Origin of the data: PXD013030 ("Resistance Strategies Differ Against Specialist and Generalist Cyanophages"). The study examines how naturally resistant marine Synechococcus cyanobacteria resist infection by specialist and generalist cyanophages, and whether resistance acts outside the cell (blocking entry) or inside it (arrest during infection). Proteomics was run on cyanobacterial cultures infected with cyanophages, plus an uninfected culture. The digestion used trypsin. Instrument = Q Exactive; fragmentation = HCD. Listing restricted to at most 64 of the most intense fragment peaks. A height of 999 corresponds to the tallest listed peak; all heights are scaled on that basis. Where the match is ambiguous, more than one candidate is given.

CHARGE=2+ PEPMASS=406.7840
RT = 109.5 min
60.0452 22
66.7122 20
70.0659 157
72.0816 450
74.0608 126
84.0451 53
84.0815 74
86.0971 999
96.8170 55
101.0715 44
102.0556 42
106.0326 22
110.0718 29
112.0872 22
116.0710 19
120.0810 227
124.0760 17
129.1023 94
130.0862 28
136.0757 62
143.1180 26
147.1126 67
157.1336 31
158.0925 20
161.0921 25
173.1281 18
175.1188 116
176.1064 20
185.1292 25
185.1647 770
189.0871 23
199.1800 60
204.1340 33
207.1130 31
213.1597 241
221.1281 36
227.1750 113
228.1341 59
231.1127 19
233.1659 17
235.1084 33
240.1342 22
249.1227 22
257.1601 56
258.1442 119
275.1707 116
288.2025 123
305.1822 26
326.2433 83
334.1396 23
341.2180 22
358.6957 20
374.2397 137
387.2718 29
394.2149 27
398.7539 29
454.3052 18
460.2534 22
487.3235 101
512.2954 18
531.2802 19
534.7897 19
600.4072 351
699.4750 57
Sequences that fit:
* LVLLVQK	almost certain, 99%
Mods: none
Elemental formula: C39H73N9O9
Monoisotopic mass: 811.5531 Da
Cleavages seen: 6 of 6
Residues whose order the peaks leave open: none
Annotation: 147.1126 is y1; 275.1707 is y2; 374.2397 is y3; 487.3235 is y4; 600.4072 is y5; 699.4750 is y6; 213.1597 is b2; 326.2433 is b3; 129.1023 is y1-18; 130.0862 is y1-17; 257.1601 is y2-18; 258.1442 is y2-17; 185.1647 is a2; 199.1800 is int. LL-28; 227.1750 is int. LL; 228.1341 is int. VQ; 341.2180 is int. LVQ; 454.3052 is int. LLVQ; 72.0816 is immonium V; 84.0451 is immonium Q-17; 84.0815 is immonium K-17; 86.0971 is immonium L/I; 101.0715 is immonium Q